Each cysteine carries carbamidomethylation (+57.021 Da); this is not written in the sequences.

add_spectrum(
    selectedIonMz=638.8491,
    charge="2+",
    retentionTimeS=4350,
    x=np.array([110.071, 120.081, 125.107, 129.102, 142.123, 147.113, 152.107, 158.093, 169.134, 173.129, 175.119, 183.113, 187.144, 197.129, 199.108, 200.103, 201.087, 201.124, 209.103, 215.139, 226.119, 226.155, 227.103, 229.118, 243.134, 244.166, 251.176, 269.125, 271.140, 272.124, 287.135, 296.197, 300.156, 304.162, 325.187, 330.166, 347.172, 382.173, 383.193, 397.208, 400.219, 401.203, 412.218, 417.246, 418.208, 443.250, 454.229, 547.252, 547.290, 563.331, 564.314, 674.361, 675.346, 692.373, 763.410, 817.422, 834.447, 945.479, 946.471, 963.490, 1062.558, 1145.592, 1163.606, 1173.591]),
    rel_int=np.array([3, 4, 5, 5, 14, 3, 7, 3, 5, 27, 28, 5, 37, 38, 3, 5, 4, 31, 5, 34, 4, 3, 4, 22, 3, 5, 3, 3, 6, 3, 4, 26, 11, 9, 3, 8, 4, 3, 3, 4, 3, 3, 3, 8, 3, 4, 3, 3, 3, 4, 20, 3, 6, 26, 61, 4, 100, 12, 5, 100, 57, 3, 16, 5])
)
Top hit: LTVEAAQFIQ[Deamidated]R
Probability: 0.99
Runners-up: none in contention
Modified residues: deamidation on Q10; Formula: C57H93N15O18; Monoisotopic mass: 1275.6823 Da; Cleavages seen: 10 of 10; Taxon: Homo sapiens; Stretches of unproven order: none
Ion assignments: 120.081 F immonium; 158.093 y1-NH3; 173.129 int(TV-CO); 175.119 y1; 183.113 int(TV-H2O); 187.144 a2; 197.129 b2-H2O; 200.103 int(AQ); 201.087 int(EA); 201.124 int(TV); 215.139 b2; 229.118 int(VE); 243.134 int(IQ[Deamidated]); 271.140 int(AAQ); 272.124 int(EAA); 287.135 y2-NH3; 296.197 b3-H2O; 300.156 int(VEA); 304.162 y2; 330.166 int(TVE); 347.172 int(AQF); 400.219 y3-NH3; 401.203 int(TVEA); 417.246 y3; 418.208 int(AAQF); 443.250 b4; 547.290 y4-NH3; 564.314 y4; 675.346 y5-NH3; 692.373 y5; 763.410 y6; 817.422 y7-NH3; 834.447 y7; 945.479 y8-H2O; 946.471 y8-NH3; 963.490 y8; 1062.558 y9; 1145.592 y10-H2O; 1163.606 y10

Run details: Sample species: Homo sapiens. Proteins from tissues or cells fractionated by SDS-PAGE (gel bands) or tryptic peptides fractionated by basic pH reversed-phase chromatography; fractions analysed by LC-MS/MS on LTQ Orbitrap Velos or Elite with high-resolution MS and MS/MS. Digestion enzyme: trypsin. Peptides were fragmented with HCD.